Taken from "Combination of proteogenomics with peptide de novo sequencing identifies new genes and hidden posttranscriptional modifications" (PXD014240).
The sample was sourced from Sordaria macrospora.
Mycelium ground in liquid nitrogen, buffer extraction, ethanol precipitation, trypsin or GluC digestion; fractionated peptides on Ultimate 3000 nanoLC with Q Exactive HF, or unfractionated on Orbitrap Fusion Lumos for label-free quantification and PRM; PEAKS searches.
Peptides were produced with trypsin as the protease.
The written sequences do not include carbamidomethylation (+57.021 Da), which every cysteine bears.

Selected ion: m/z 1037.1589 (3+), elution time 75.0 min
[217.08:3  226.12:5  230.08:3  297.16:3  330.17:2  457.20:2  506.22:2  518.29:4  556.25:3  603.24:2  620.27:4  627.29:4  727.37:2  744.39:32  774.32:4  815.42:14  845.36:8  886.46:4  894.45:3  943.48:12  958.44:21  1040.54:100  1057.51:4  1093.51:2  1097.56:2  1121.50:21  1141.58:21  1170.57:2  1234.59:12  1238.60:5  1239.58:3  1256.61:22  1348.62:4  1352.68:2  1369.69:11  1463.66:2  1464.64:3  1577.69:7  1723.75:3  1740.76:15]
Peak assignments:
518.29,y4
744.39,y6 +PE
815.42,y7 +A
886.46,y8 +A
943.48,y9 +G
1040.54,y10 +P
1141.58,y11 +T
1256.61,y12 +D
1369.69,y13 +L
556.25,b5
627.29,b6 +A
774.32,b7 +M(ox)
845.36,b8 +A
958.44,b9 +L
1121.50,b10 +Y
1234.59,b11 +L
1463.66,b13 +ND
1577.69,b14 +N
1740.76,b15 +Y
727.37,y6-17
1238.60,y12-18
1239.58,y12-17
894.45,b9-64
1057.51,b10-64
1723.75,b15-17
1093.51,a10
226.12,internal-PGA
230.08,internal-ND
297.16,internal-PGAA
330.17,internal-LDT
457.20,internal-LNDN
506.22,internal-YLND
Peptide matches:
* DFVGHAM(ox)ALYLNDNYLDTPGAAPETIER (confident, 99%)
Monoisotopic mass: 3108.4499 Da | Mass error: +1.6 ppm | Bonds covered: 18 of 27 | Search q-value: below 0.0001 | Organism: Sordaria macrospora | Observed mass: 3108.455 Da